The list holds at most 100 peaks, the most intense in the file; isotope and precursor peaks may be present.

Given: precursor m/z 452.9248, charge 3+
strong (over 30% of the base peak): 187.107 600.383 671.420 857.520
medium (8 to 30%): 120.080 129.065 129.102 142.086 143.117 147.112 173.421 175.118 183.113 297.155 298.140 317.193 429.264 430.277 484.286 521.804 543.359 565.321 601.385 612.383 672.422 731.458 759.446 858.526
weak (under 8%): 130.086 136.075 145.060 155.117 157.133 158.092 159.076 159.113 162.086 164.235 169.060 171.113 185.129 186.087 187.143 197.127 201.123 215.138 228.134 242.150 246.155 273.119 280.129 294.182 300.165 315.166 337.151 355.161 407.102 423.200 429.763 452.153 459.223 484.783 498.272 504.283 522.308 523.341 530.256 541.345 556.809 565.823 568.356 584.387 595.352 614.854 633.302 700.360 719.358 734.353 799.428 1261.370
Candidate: GAVSGQK(cm)AGLIAAR (leaning, 75%)
Precursor neutral mass: 1355.753 Da
Annotation:
* 129.065 = b2
* 143.117 = int AV-CO
* 145.060 = int SG
* 157.133 = int IA-CO
* 158.092 = y1-NH3
* 159.113 = int VS-CO
* 171.113 = int AV
* 175.118 = y1
* 185.129 = int IA
* 186.087 = int GQ
* 187.107 = int VS
* 228.134 = b3
* 242.150 = int AGL
* 246.155 = y2
* 273.119 = int SGQ
* 297.155 = b4-H2O
* 300.165 = y3-NH3
* 315.166 = b4
* 317.193 = y3
* 429.264 = y8^2
* 429.763 = y8^2 13C
* 430.277 = y4
* 459.223 = int SGQK(cm)
* 521.804 = y10^2
* 522.308 = y10^2 13C
* 543.359 = y5
* 556.809 = y11-NH3^2
* 565.321 = y11^2
* 565.823 = y11^2 13C
* 600.383 = y6
* 601.385 = y6 13C
* 614.854 = y12^2
* 671.420 = y7
* 672.422 = y7 13C
* 857.520 = y8
* 858.526 = y8 13C

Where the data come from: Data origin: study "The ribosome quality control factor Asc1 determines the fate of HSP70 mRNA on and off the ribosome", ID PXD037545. This one is from Saccharomyces cerevisiae. Conditions of this sample: strain: BY4741; material: cell lysate; genotype: Asc1-3xFLAG tagged; treatment: heat shock 42°C; time: 1 h; medium: YPD; extract: anti-FLAG immunoprecipitation. The protease here was trypsin. The mass spectrometer used for acquisition was Orbitrap Fusion.